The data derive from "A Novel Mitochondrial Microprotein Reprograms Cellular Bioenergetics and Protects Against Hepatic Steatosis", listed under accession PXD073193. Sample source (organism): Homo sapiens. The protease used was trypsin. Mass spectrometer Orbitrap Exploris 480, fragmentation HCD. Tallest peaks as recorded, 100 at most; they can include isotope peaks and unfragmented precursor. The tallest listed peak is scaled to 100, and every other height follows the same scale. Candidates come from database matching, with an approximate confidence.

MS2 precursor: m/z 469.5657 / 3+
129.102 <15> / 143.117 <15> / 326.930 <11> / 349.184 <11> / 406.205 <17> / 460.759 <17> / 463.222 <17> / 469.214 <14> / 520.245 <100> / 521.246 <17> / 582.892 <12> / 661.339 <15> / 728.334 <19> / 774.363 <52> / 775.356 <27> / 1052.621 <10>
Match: KGSC(+57.02)GIGGGIGGGSSR
Est. probability: 0.90
Mods: carbamidomethylation on C4 | Chemical formula: C54H95N21O21S | Intensity explained: 58% | Measured neutral mass: 1405.675 Da | Peptide ends: one end was not made by the enzyme | Order not shown by the fragments: K1-G9, S14-R16
Marked peaks: 349.18: y3; 406.21: y4; 463.22: y5; 520.25: y6; 521.25: y6 13C; 774.36: b9